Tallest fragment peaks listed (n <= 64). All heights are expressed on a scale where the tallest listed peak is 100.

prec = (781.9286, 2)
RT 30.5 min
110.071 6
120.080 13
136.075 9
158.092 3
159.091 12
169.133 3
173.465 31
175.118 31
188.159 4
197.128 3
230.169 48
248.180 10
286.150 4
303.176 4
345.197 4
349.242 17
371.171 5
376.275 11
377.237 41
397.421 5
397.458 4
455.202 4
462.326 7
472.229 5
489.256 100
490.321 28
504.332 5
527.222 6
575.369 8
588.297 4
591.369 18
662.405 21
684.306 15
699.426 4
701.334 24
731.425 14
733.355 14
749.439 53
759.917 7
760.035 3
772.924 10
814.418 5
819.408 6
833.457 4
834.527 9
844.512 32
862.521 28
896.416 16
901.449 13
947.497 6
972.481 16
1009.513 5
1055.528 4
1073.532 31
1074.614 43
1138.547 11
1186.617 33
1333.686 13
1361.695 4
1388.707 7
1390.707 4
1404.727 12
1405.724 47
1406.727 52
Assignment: [TMT6plex]-FLTASIPDWQR
Confidence in the match: 99%
Modified residues: a TMT 6/10/11-plex tag on the N-terminus
Cleavages seen: 9 of 10
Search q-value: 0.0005
Protein match: Uncharacterized protein (CTHT_0038100, G0S8A2)
Precursor neutral mass: 1561.843 Da
Residues whose order the peaks leave open: P7-D8
Assignments:
175.118  y1
303.176  y2
489.256  y3
701.334  y5
814.418  y6
901.449  y7
972.481  y8
1073.532  y9
1186.617  y10
377.237  b1
490.321  b2
591.369  b3
662.405  b4
749.439  b5
862.521  b6
158.092  y1-17
286.150  y2-17
472.229  y3-17
684.306  y5-17
1055.528  y9-18
731.425  b5-18
844.512  b6-18
349.242  a1
462.326  a2
834.527  a6
772.924  precursor-18(2+)
527.222  internal-PDWQ
120.080  Imm-F
159.091  Imm-W
230.169  cleaved tag

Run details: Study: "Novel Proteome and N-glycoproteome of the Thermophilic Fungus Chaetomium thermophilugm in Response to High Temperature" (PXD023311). In terms of species, the sample is from Thermochaetoides thermophila. The sample: strain: CGMCC 3.17990; material: mycelium; medium: CCM medium; time: 3 days growth; temperature: 30, 50 and 55 °C mixed in one TMT set; fraction: 5. Enzyme: trypsin. Note that the data were acquired on Q Exactive Plus with HCD fragmentation.